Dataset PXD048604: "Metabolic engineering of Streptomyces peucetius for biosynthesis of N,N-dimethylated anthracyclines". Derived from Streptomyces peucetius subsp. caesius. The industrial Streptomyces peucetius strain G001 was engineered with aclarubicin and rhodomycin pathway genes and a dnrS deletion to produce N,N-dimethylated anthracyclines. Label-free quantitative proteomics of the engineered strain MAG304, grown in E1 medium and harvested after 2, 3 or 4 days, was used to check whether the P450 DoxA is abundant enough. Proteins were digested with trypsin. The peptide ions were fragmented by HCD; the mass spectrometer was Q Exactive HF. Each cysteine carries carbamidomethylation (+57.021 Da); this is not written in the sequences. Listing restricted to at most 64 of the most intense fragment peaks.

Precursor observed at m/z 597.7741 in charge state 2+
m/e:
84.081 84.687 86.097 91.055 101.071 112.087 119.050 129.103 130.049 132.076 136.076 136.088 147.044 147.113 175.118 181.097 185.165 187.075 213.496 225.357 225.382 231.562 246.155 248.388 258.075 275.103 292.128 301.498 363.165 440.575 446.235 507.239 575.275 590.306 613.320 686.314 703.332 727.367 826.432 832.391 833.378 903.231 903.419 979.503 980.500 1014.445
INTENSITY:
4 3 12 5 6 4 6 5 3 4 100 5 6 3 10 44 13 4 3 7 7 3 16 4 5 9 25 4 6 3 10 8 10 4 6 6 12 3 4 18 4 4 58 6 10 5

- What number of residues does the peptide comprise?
  Peptide length = 10 residues.

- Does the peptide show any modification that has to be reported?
  Modifications to report: none.

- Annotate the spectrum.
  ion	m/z
imm(Y)	136.076
y8	903.419
b2	292.128
y2	246.155
y6	703.332
y4	446.235
y5	575.275
y1	175.118
b2-NH3	275.103
y9-H2O++	507.239
imm(Q)	101.071
b3	363.165
y6-NH3	686.314
y9-NH3	1014.445
imm(R-NH3)	112.087

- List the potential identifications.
  #1 YQAEQEAEAR 99%